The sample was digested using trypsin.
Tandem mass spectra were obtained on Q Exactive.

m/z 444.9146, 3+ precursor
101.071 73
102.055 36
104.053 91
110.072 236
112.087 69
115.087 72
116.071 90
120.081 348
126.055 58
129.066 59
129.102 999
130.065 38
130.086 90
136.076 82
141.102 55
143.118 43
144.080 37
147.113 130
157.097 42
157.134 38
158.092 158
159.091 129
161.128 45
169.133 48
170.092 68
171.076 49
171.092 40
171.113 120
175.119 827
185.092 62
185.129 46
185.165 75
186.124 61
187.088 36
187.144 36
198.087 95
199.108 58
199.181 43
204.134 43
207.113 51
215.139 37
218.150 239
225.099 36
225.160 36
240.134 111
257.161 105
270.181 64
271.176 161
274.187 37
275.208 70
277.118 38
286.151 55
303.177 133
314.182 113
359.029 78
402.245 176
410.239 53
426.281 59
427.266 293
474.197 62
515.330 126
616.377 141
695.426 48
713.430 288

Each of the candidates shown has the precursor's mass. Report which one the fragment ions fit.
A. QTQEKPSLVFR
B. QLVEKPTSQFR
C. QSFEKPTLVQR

C fits best. b and y ions matched: 1 for A, 1 for B and 6 for C.

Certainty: 99%
Peak identities: a1 101.071, imm(E) 102.055, imm(R-NH3) 112.087, imm(F) 120.081, y1-NH3 158.092, y1 175.119, b2-H2O 198.087, y2-NH3 286.151, y2 303.177, y3 402.245, b4-H2O 474.197, y4 515.330, y5 616.377, y6-H2O 695.426, y6 713.430